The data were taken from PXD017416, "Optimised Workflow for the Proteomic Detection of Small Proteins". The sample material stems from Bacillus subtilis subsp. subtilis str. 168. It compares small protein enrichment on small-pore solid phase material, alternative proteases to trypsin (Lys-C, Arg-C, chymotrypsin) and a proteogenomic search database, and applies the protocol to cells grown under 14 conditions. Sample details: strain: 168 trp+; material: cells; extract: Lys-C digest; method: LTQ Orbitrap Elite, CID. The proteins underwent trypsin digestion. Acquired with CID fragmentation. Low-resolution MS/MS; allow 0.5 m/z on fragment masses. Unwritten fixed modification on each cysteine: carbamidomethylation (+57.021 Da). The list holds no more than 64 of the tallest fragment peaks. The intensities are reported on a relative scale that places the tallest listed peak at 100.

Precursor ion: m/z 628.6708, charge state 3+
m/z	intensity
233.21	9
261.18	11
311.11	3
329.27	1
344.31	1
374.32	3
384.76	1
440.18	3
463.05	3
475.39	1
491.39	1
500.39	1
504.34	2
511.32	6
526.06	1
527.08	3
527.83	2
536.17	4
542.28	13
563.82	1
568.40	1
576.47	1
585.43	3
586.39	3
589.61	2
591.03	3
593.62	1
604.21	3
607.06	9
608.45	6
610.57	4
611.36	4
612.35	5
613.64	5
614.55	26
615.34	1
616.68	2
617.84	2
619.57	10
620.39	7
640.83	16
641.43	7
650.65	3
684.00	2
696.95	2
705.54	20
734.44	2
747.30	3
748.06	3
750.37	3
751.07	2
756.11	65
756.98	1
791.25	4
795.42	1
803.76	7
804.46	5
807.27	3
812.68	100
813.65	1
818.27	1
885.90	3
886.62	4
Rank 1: LFITEGK[+43.0058]QGVRYSAGSK
Confidence: 65%
Runners-up: LFITEGKQGVRYSAGSK[+43.0058] 15%
Assignments for the first candidate: 812.68 = y15^2+ | 756.11 = y14^2+ | 705.54 = y13^2+ | 640.83 = y12^2+ | 542.28 = y15^3+ | 261.18 = b2 | 233.21 = a2 | 604.21 = b5 | 374.32 = b3 | 463.05 = y9^2+ | 586.39 = b5-18 | 750.37 = y7-18